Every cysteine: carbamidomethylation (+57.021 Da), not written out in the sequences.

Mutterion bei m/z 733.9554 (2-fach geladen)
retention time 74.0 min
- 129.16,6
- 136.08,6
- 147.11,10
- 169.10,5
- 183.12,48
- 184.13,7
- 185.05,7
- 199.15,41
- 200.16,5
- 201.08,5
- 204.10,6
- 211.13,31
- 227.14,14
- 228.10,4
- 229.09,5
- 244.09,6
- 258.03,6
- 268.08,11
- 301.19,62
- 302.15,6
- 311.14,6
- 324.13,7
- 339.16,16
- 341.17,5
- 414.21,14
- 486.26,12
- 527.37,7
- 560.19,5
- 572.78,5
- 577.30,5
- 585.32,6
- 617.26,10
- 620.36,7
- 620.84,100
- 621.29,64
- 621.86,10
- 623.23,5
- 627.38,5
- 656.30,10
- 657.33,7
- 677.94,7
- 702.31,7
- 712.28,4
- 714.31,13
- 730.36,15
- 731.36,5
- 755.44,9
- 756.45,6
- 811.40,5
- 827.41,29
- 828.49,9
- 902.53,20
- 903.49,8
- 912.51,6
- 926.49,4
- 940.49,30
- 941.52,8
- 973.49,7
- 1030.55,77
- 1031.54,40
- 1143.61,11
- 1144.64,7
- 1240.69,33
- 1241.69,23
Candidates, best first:
#1 IIPIGAFVEILPGK (99%)
PTMs: none
Chemical formula: C72H119N15O17
Monoisotopic mass: 1465.8908 Da
Precursor error: +3.7 ppm
Bond coverage: 12 of 13
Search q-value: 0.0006
Marked peaks: 129.16 = y1-H2O | 147.11 = y1 | 199.15 = a2 | 204.10 = y2 | 227.14 = b2 | 301.19 = y3 | 324.13 = b3 | 414.21 = y4 | 527.37 = y5 | 620.84 = y12++ | 656.30 = y6 | 712.28 = b7 | 755.44 = y7 | 811.40 = b8 | 902.53 = y8 | 903.49 = y8 M+1 | 912.51 = a9 | 940.49 = b9 | 941.52 = b9 M+1 | 973.49 = y9 | 1030.55 = y10 | 1031.54 = y10 M+1 | 1143.61 = y11 | 1144.64 = y11 M+1 | 1240.69 = y12 | 1241.69 = y12 M+1

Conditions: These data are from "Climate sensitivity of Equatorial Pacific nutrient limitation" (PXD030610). Recorded for this sample: organism: marine plankton community; material: filtered near-surface seawater particles. Proteolysis was carried out with trypsin. These spectra were measured on Orbitrap Fusion. The fragment scans are low resolution (about ±0.5 m/z).